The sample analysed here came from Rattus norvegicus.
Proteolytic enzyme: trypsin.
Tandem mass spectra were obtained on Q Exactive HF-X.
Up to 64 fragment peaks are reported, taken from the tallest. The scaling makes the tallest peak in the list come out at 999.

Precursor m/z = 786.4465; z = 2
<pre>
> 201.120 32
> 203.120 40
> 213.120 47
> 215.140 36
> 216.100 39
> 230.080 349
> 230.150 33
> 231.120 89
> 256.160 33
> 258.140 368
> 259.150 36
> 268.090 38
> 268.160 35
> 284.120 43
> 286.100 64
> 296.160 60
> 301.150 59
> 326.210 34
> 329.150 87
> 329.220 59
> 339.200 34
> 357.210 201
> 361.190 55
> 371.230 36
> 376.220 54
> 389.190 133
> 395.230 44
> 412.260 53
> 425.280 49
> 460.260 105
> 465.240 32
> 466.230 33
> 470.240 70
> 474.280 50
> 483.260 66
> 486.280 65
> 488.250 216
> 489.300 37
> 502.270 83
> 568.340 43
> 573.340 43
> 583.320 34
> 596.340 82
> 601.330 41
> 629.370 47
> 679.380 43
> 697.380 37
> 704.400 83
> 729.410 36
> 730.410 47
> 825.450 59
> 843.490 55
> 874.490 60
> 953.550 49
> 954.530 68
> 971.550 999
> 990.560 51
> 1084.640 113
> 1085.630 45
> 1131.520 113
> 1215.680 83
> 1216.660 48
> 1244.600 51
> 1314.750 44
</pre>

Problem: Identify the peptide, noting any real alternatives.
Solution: TGVVMIPGISQLTQK
Assignment confidence: very strong

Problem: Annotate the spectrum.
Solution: internal LT (215.140), a3+ (230.150), b3+ (258.140), a4+ (329.220), b4-H2O+ (339.200), b4+ (357.210), y3+ (376.220), a5+ (460.260), b5-H2O+ (470.240), y9++ (486.280), b5+ (488.250), y4+ (489.300), a6+ (573.340), b6-H2O+ (583.320), internal PGISQL (596.340), b6+ (601.330), y6+ (704.400), y8+ (874.490), y9-H2O+ (953.550), y9-NH3+ (954.530), y9+ (971.550), y10+ (1084.640), y11+ (1215.680), y12+ (1314.750)

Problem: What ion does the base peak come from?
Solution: The m/z 971.550 peak is y9+, meaning the last 9 residues (PGISQLTQK), charge 1+.

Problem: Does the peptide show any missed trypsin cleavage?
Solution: Count: 0.